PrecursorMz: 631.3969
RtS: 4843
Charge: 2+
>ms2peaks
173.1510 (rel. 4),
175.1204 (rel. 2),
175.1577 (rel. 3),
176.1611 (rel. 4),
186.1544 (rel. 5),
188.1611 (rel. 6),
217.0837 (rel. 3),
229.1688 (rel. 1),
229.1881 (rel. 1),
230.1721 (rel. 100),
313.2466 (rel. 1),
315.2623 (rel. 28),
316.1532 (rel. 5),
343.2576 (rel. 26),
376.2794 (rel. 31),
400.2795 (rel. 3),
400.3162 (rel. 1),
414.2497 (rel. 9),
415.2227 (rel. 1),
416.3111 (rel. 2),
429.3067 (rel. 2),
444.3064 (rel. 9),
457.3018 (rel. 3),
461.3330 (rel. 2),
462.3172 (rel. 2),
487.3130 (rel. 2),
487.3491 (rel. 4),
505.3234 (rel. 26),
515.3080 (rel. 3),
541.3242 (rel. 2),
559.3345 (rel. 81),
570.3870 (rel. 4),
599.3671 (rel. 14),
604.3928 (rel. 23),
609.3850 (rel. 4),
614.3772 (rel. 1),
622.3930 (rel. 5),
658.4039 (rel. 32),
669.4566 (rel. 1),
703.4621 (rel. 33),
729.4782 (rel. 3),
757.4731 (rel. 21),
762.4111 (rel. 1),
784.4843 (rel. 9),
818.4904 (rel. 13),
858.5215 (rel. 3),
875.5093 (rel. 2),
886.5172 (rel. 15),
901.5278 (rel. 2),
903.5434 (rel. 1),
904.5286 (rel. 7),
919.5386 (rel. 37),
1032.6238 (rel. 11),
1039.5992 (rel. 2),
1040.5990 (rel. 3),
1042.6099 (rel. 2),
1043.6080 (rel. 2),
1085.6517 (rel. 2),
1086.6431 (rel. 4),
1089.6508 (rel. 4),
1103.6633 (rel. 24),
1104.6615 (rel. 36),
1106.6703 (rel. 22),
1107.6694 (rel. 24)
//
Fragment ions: 217.0837: internal TD | 230.1721: whole tag | 315.2623: a1 | 316.1532: internal TDV | 343.2576: b1 | 376.2794: y1 | 415.2227: internal TDVV | 416.3111: a2 | 444.3064: b2 | 487.3130: y2-H2O | 505.3234: y2 | 541.3242: b3-H2O | 559.3345: b3 | 604.3928: y3 | 622.3930: prec-H2O(2+) | 658.4039: b4 | 703.4621: y4 | 729.4782: a5 | 757.4731: b5 | 818.4904: y5 | 858.5215: a6 | 886.5172: b6 | 901.5278: y6-H2O | 919.5386: y6
Best match: [TMT6plex]-ITDVVEK[TMT6plex]
Match confidence: almost certain
Elemental formula: C51[13C]8H102N10[15N]2O17
Intensity explained: 68%
Backbone bonds with an ion: 6 of 6
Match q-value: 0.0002
Species: Desulfitobacterium hafniense
Neutral mass: 1260.779 Da
Order not fixed by the main ion series: none
Likely also present: [TMT6plex]-GGLIVDVGM[Oxidation]R, 2+, precursor 631.37. Ions: 175.1204: y1 | 457.3018: b3 | 570.3870: b4 | 669.4566: b5 | 784.4843: b6

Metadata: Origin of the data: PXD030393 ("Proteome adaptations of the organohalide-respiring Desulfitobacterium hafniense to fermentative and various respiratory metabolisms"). Sampled organism(s): Desulfitobacterium hafniense DCB-2. Recorded for this sample: strain: DCB-2; material: cells; extract: OFF-Gel peptide fraction; fraction: 02. The enzyme used for digestion was trypsin. Instrument: Orbitrap Fusion Lumos, HCD.